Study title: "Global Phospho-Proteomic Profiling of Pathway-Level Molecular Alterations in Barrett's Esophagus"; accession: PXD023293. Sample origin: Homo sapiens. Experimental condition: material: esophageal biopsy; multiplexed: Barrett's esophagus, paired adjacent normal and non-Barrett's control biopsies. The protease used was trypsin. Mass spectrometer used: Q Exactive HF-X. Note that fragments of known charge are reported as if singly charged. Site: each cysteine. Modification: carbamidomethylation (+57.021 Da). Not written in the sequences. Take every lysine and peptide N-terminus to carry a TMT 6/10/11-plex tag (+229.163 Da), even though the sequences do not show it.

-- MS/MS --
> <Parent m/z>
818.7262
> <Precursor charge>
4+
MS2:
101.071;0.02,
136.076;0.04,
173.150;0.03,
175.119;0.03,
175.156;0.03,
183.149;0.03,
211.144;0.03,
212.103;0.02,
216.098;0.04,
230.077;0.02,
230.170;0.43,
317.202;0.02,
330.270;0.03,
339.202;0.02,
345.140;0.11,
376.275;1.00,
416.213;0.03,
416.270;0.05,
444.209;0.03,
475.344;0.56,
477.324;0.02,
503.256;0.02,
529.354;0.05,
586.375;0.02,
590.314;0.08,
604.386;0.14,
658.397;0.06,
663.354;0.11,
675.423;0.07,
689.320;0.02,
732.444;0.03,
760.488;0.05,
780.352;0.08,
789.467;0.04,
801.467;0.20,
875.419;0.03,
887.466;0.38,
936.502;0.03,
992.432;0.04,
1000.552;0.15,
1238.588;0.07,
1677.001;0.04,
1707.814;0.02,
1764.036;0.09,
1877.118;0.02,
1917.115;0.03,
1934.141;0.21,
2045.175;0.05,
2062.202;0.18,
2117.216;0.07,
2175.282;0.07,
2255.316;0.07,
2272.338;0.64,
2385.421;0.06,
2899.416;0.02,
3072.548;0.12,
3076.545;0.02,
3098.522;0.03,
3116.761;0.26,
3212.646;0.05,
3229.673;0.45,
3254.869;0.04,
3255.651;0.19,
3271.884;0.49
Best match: SVLEGGDIPLQGLSGLKRPSSSASTK
Confidence in the match: 99%
Modifications: only the fixed ones
Theoretical neutral mass: 3270.8756 Da
Bonds covered: 14 of 25
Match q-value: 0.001
Source protein: Sorbin and SH3 domain-containing protein 1 (SORBS1, Q9BX66)
Order taken from the database: G5-D7, G15-S24
Identified fragments: 376.275 is y1; 477.324 is y2; 1677.001 is y12; 1764.036 is y13; 1877.118 is y14; 1934.141 is y15; 2062.202 is y16; 2175.282 is y17; 2272.338 is y18; 2385.421 is y19; 317.202 is b1; 416.270 is b2; 529.354 is b3; 658.397 is b4; 887.466 is b7; 1000.552 is b8; 1917.115 is y15-NH3; 2045.175 is y16-NH3; 2255.316 is y18-NH3; 3271.884 is parent; 183.149 is IP-CO internal; 211.144 is IP internal; 230.077 is GGD internal; 339.202 is PLQ internal; 101.071 is imm(Q); 230.170 is cleaved tag